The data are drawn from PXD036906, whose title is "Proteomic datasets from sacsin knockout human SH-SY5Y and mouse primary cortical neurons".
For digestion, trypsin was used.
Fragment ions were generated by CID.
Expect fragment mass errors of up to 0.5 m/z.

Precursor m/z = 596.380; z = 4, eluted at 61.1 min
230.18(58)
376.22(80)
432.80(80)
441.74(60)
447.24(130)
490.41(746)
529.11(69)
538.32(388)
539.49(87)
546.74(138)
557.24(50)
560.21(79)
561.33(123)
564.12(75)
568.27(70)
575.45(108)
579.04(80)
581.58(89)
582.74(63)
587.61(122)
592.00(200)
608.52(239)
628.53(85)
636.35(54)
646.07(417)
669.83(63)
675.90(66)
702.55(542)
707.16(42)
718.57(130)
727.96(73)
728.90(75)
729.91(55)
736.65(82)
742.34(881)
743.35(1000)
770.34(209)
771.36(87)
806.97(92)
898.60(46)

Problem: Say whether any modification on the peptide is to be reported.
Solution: Yes (a TMT 6/10/11-plex tag on the N-terminus, a TMT 6/10/11-plex tag on K1, a TMT 6/10/11-plex tag on K7 and a TMT 6/10/11-plex tag on K12).

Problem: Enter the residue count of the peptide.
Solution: Its length is 12 residues.

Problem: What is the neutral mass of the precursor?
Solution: 2381.491 Da, found by subtracting 1.00728 from the m/z and multiplying the difference by 4.

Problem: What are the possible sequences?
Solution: (tmt)-K(tmt)YNDIYK(tmt)PLLAK(tmt)
Probability: 99%

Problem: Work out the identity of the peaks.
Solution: 490.41 = b4 2+, 702.55 = y8 2+, 646.07 = y7 2+, 538.32 = b7 3+, 608.52 = b9 3+, 770.34 = y5, 592.00 = precursor-H2O 4+, 546.74 = b5 2+, 447.24 = y2, 587.61 = b1, 806.97 = b7 2+, 771.36 = y5 isotope, 628.53 = b6 2+, 432.80 = b3 2+, 376.22 = y1, 560.21 = y3, 898.60 = y11 2+

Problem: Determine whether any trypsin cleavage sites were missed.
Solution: Missed after K1; count 1.

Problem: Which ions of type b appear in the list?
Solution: b1, b3, b4, b5, b6, b7 and b9.

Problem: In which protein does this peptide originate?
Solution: Nucleosome assembly protein 1-like 5 (Nap1l5, Q9JJF0), residues 95 to 106.